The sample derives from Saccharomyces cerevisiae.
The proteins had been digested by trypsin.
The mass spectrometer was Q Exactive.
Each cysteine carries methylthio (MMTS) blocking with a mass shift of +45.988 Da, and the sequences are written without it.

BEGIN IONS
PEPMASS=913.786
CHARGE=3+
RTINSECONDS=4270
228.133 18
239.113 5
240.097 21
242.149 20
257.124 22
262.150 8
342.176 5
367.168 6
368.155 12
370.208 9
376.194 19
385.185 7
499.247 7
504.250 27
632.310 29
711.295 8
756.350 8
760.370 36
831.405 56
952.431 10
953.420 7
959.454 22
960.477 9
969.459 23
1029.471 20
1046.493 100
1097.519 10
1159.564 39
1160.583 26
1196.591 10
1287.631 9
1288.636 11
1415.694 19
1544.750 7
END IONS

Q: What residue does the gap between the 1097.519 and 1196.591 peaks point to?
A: A gap of 99.072 fits valine (V), residue mass 99.068.

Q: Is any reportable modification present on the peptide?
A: Negative.

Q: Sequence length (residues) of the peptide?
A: The peptide has 23 residues.

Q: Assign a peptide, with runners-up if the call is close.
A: LQQEQENVQVQQQLSQAQQQNSR 0.99

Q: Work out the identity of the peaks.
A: 262.150 = y2, 376.194 = y3, 504.250 = y4, 632.310 = y5, 760.370 = y6, 831.405 = y7, 959.454 = y8, 1046.493 = y9, 1287.631 = y11, 1415.694 = y12, 242.149 = b2, 370.208 = b3, 499.247 = b4, 756.350 = b6, 969.459 = b8, 1097.519 = b9, 1196.591 = b10, 1029.471 = y9-NH3, 952.431 = b8-NH3, 228.133 = int VQ, 257.124 = int QQ, 342.176 = int NVQ, 385.185 = int QQQ, 1288.636 = y11 isotope

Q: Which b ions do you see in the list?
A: b2, b3, b4, b6, b8, b9 and b10.

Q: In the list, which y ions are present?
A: y2, y3, y4, y5, y6, y7, y8, y9, y11 and y12.

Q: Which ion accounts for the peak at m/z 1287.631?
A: Identity of m/z 1287.631: y11 - the last 11 residues (QLSQAQQQNSR), charge 1+.

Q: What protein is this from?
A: Serine/threonine-protein kinase CBK1 (CBK1, P53894), residues 191 to 213.